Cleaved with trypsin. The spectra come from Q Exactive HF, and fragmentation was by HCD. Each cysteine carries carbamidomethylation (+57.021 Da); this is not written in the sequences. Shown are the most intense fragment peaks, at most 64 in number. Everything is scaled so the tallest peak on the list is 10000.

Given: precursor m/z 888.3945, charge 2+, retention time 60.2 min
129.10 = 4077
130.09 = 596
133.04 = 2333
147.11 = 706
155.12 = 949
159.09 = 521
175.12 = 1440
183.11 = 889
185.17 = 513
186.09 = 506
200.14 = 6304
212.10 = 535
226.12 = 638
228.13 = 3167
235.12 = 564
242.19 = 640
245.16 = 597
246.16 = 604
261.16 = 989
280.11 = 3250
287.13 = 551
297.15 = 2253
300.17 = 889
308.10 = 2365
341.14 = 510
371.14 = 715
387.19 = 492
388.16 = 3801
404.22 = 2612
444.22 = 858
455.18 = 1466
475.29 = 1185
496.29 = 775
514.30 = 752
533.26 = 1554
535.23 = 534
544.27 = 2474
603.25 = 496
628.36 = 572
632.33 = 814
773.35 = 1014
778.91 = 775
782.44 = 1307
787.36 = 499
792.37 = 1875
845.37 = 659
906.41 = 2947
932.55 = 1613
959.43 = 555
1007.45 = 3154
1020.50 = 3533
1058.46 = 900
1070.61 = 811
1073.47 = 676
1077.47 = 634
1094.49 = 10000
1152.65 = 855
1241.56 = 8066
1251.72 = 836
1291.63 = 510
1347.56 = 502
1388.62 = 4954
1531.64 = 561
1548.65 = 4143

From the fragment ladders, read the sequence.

Precursor neutral mass is 1774.774 Da (m/z 888.3945, charge state 2+).

y-ion ladder, read starting at the C-terminus, from H2O plus a proton (19.018):
y1 175.12: +156.10 = R
y2 246.16: +71.04 = A
y4 404.22: +158.06 = tentatively A + S, or G + T, order unknown
y5 533.26: +129.04 = E
y6 632.33: +99.07 = V
y7 792.37: +160.04 = C(+57.02)
y8 906.41: +114.04 = N
y9 1007.45: +101.04 = T
y10 1094.49: +87.04 = S
y11 1241.56: +147.07 = F
y12 1388.62: +147.06 = F
y13 1548.65: +160.03 = C(+57.02)
Step from the last y ion to MH+: 227.13 = tentatively A + R, or L/I + N, or Q + V, order unknown

Beginning at a proton (1.007), read the b ions from the N-terminus:
b2 228.13: +227.12 = tentatively A + R, or L/I + N, or Q + V, order unknown
b3 388.16: +160.03 = C(+57.02)
b4 535.23: +147.07 = F

So far the sequence reads [gap 227.12]CFFSTNCVE[gap 158.06]AR, with masses in place of the unread parts.

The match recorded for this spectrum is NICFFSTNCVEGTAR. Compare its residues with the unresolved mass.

227.12: NI, 227.127 by calculation
158.06: GT, 158.069 by calculation
Total: 1774.777 Da calculated, 1774.774 Da from the precursor.

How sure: 0.99
Peak annotations: 133.04 is imm(C(cam)), 175.12 is y1, 200.14 is a2, 228.13 is b2, 246.16 is y2, 280.11 is int. CF-28, 308.10 is int. CF, 371.14 is b3-17, 387.19 is int. VEGT, 388.16 is b3, 404.22 is y4, 455.18 is int. CFF, 533.26 is y5, 535.23 is b4, 632.33 is y6, 792.37 is y7, 906.41 is y8, 1007.45 is y9, 1094.49 is y10, 1241.56 is y11, 1388.62 is y12, 1531.64 is y13-17, 1548.65 is y13